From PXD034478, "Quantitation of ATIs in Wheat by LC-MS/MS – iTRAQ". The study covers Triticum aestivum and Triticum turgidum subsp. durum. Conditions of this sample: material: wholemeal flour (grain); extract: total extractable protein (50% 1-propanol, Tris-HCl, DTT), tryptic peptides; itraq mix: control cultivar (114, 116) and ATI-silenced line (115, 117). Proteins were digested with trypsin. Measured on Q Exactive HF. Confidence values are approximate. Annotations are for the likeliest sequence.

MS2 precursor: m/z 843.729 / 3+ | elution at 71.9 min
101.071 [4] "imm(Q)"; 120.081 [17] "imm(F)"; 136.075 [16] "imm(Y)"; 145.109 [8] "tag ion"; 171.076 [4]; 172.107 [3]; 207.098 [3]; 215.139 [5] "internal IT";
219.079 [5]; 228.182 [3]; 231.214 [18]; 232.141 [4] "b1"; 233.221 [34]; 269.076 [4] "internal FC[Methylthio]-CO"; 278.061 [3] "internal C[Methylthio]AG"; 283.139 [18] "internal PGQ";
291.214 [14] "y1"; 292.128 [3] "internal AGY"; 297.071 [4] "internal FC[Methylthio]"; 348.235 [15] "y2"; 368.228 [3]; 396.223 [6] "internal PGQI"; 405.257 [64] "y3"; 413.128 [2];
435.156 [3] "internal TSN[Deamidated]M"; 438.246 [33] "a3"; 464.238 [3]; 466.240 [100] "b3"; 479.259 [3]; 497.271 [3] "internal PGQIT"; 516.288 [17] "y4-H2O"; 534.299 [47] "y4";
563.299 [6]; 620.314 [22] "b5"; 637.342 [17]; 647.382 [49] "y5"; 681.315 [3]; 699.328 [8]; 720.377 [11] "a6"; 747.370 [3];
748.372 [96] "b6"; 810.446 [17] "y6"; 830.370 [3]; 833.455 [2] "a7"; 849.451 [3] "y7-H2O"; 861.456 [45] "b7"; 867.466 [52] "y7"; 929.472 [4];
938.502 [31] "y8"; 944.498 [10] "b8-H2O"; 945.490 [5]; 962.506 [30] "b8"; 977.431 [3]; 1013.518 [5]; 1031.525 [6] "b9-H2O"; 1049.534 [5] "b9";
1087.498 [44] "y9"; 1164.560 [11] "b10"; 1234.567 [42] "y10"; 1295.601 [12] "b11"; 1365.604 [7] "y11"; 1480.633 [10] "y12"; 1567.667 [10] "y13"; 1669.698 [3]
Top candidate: [iTRAQ4plex]-SAYPGQITSN[Deamidated]MFC[Methylthio]AGYLEGGK[iTRAQ4plex] 99%
Modifications: an iTRAQ 4-plex tag on the N-terminus, deamidation on N10, methylthio (MMTS) blocking on C13 and an iTRAQ 4-plex tag on K21 | Monoisotopic mass: 2528.1629 Da | Bonds covered: 18 of 20 | From protein: Serine protease 1 (PRSS1, P00760) | Location: 173-193 | Species: Bos taurus | Order not shown by the fragments: A2-Y3, P4-G5